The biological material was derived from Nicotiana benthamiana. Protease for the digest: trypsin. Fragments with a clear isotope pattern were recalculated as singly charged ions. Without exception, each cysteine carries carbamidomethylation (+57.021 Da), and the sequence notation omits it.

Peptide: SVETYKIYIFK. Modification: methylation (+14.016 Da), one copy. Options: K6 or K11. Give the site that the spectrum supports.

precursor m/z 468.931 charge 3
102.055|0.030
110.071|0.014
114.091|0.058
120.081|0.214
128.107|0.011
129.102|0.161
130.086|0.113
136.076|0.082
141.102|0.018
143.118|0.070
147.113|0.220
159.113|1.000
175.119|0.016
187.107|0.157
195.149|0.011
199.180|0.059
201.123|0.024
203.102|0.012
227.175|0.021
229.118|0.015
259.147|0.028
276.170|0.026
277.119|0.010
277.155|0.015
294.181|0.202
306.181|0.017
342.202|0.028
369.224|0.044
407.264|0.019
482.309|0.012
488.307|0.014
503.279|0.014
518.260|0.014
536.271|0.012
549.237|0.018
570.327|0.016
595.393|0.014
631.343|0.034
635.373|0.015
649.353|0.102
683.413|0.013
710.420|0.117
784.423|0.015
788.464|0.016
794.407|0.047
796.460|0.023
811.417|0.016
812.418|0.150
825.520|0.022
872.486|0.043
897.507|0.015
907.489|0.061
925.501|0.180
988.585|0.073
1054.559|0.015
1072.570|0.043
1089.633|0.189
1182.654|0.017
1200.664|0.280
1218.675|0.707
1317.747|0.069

SVETYK(me)IYIFK, modified at K6. Ion evidence (y1 at 147.113, y2 at 294.181 and y3 at 407.264) fits K6, not K11.

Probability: 90%
Peak assignments: {"102.055": "Imm-E", "120.081": "Imm-F", "129.102": "y1-H2O", "130.086": "y1-NH3", "136.076": "Imm-Y", "147.113": "y1", "159.113": "a2", "187.107": "b2", "201.123": "internal VE-CO", "229.118": "internal VE", "276.170": "y2-H2O", "277.155": "y2-NH3", "294.181": "y2", "306.181": "internal YK(me)", "407.264": "y3", "536.271": "internal ETYK(me)", "570.327": "y4", "683.413": "y5", "825.520": "y6", "988.585": "y7", "1089.633": "y8", "1200.664": "y9-H2O", "1218.675": "y9", "1317.747": "y10"}